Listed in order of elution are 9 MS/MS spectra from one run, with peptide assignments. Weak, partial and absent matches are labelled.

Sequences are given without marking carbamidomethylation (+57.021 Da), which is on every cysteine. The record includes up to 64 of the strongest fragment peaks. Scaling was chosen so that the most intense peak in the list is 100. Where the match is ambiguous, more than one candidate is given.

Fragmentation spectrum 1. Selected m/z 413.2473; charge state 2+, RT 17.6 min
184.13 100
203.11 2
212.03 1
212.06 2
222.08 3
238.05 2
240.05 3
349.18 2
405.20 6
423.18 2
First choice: unknown

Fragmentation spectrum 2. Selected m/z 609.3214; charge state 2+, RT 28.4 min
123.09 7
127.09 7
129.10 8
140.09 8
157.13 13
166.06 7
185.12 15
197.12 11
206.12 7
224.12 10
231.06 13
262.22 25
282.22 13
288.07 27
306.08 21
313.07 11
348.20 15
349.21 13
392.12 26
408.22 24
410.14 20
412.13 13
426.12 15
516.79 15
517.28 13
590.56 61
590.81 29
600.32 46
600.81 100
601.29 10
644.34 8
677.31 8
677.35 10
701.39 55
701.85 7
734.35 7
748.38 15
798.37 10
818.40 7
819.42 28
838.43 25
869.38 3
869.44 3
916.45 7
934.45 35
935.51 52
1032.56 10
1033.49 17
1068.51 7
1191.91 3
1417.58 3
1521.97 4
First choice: AIVDAALDQSSK
Probability correct: 70%
Marked peaks:
123.09 7 none
127.09 7 none
129.10 8 none
140.09 8 none
157.13 13 a2+
166.06 7 none
185.12 15 none
197.12 11 none
206.12 7 none
224.12 10 none
231.06 13 none
262.22 25 none
282.22 13 none
288.07 27 none
306.08 21 none
313.07 11 none
348.20 15 none
349.21 13 none
392.12 26 none
408.22 24 none
410.14 20 none
412.13 13 none
426.12 15 none
516.79 15 none
517.28 13 none
590.56 61 none
590.81 29 none
600.32 46 precursor-H2O++
600.81 100 precursor-NH3++
601.29 10 none
644.34 8 none
677.31 8 none
677.35 10 y6+
701.39 55 none
701.85 7 none
734.35 7 none
748.38 15 y7+
798.37 10 none
818.40 7 none
819.42 28 y8+
838.43 25 none
869.38 3 none
869.44 3 none
916.45 7 y9-H2O+
934.45 35 y9+
935.51 52 none
1032.56 10 none
1033.49 17 none
1068.51 7 none
1191.91 3 none
1417.58 3 none
1521.97 4 none

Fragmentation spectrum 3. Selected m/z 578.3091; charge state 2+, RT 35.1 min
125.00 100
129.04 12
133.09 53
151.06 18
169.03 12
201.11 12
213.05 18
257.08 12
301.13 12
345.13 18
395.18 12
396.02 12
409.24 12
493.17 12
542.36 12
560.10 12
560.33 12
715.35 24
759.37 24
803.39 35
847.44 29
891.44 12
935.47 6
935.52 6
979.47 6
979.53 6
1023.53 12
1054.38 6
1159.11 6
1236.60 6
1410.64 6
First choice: no reliable match

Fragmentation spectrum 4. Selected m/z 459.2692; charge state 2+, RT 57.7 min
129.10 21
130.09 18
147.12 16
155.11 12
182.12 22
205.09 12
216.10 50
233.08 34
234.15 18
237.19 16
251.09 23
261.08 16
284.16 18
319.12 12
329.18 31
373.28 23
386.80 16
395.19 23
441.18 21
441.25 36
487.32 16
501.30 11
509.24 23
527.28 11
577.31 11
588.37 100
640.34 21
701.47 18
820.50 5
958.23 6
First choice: ESITNIIK
Probability correct: 90%
Calculated monoisotopic mass: 916.5229 Da
Error: +1.0 ppm
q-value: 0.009
Marked peaks:
129.10 21 y1-H2O+
130.09 18 none
147.12 16 y1+
155.11 12 none
182.12 22 none
205.09 12 none
216.10 50 none
233.08 34 none
234.15 18 none
237.19 16 none
251.09 23 none
261.08 16 none
284.16 18 none
319.12 12 none
329.18 31 int. ITN
373.28 23 y3+
386.80 16 none
395.19 23 none
441.18 21 none
441.25 36 none
487.32 16 y4+
501.30 11 none
509.24 23 none
527.28 11 none
577.31 11 none
588.37 100 y5+
640.34 21 b6-H2O+
701.47 18 y6+
820.50 5 none
958.23 6 none

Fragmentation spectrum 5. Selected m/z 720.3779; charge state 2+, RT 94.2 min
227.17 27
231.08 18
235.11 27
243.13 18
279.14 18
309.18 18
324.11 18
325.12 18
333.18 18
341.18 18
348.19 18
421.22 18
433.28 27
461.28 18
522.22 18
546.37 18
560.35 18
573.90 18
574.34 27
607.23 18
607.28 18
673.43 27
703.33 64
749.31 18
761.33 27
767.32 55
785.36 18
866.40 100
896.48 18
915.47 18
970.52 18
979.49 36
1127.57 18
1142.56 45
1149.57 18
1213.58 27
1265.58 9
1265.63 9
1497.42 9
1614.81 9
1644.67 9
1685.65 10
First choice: LLAYLVETEM(ox)NK
Probability correct: 85%
Calculated monoisotopic mass: 1438.7378 Da
Error: +2.4 ppm
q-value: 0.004
Marked peaks:
227.17 27 none
231.08 18 none
235.11 27 none
243.13 18 none
279.14 18 none
309.18 18 none
324.11 18 none
325.12 18 none
333.18 18 none
341.18 18 none
348.19 18 none
421.22 18 none
433.28 27 a4+
461.28 18 b4+
522.22 18 none
546.37 18 none
560.35 18 none
573.90 18 none
574.34 27 none
607.23 18 none
607.28 18 none
673.43 27 b6+
703.33 64 y6-CH4SO+
749.31 18 y6-H2O+
761.33 27 none
767.32 55 y6+
785.36 18 none
866.40 100 y7+
896.48 18 none
915.47 18 none
970.52 18 none
979.49 36 y8+
1127.57 18 none
1142.56 45 y9+
1149.57 18 y10-CH4SO+
1213.58 27 y10+
1265.58 9 none
1265.63 9 none
1497.42 9 none
1614.81 9 none
1644.67 9 none
1685.65 10 none

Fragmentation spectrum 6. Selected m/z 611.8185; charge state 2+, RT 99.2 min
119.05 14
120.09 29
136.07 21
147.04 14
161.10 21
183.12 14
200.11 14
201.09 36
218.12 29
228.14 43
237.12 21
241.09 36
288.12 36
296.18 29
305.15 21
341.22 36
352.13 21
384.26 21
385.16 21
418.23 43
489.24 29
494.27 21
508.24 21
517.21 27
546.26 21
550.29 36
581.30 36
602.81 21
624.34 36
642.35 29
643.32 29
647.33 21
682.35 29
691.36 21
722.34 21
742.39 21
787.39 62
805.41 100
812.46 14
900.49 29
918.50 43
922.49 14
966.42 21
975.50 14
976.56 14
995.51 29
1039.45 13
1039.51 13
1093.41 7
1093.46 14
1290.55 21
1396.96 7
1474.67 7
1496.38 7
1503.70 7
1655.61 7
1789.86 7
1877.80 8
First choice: unknown

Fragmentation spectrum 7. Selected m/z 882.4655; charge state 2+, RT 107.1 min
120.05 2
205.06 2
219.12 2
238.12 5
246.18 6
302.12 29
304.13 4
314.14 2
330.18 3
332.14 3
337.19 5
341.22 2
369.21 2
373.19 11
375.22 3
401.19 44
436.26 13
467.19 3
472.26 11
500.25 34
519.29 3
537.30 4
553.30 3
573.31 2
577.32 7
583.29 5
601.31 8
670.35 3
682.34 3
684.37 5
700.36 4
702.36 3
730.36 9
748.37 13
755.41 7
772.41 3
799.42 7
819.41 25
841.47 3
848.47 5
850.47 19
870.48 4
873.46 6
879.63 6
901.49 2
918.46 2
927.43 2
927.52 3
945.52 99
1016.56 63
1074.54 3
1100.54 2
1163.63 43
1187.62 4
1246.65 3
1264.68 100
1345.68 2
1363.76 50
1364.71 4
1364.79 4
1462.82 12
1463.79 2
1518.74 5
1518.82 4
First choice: not identified

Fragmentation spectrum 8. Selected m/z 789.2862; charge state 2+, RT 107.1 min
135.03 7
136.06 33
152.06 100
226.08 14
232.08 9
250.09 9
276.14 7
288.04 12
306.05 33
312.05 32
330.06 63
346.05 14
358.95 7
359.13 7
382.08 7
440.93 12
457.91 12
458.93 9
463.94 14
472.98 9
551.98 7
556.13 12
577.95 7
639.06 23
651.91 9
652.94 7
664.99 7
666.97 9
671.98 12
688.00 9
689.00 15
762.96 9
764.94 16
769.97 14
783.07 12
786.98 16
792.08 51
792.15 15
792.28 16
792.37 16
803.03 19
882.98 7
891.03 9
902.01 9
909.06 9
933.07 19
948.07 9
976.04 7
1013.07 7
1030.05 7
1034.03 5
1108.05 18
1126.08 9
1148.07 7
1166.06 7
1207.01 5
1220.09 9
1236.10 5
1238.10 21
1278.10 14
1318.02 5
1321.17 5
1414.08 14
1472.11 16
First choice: not identified

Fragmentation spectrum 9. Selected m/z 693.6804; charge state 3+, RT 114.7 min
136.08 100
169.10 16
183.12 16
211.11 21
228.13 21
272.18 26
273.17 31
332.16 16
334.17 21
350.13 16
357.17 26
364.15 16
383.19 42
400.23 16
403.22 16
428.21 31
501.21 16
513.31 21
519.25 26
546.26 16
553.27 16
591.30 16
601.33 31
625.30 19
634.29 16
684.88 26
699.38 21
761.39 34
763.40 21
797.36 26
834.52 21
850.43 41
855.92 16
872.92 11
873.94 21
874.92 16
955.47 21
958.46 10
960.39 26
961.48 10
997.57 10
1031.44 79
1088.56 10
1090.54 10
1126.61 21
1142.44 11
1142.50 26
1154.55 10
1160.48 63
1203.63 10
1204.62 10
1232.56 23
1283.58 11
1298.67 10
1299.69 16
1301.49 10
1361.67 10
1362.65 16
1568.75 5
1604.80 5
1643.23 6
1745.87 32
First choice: unknown

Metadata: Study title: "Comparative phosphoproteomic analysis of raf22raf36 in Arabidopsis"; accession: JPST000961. The sample under study is from Arabidopsis thaliana. Phosphopeptide-enriched protein digests from Arabidopsis plants analysed by LC-MS/MS on a TripleTOF 5600. Proteins were proteolysed with trypsin. Source instrument: TripleTOF 5600.